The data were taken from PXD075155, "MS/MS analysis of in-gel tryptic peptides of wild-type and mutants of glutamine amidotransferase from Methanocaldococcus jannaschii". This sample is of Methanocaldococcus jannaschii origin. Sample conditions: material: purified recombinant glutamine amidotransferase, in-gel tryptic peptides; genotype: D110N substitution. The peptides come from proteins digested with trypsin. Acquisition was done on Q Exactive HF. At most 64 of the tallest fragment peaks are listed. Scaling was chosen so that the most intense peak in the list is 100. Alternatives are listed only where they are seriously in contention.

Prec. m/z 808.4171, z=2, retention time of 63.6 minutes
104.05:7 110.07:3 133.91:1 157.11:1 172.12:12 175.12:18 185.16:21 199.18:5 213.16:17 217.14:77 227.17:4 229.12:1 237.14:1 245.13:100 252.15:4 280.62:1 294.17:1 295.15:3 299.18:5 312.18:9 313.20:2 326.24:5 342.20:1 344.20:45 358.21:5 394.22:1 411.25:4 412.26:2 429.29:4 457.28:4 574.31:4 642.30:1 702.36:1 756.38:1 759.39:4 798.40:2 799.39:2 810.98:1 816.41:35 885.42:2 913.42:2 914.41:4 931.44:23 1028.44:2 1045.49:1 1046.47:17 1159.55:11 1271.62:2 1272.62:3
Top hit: MIVILDN[Deamidated]GGQYVHR, 99%
Modified residues: deamidation on N7
Explained intensity: 89%
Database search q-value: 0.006
From protein: GMP synthase [glutamine-hydrolyzing] subunit A (guaAA, Q58970)
Position in protein: 1-14
Taxon: Methanocaldococcus jannaschii
Precursor neutral mass: 1614.820 Da
Annotation:
104.05  immonium M
110.07  immonium H
157.11  y1-H2O
175.12  y1
185.16  internal IV-CO
199.18  internal IL-CO
213.16  internal IV
217.14  a2
227.17  internal IL
229.12  internal LD
237.14  internal VH
245.13  b2
294.17  y2-H2O
295.15  y2-NH3
312.18  y2
326.24  internal IVI
344.20  b3
394.22  y3-NH3
411.25  y3
429.29  a4
457.28  b4
574.31  y4
759.39  y6
799.39  y7-NH3
816.41  y7
914.41  y8-NH3
931.44  y8
1046.47  y9
1159.55  y10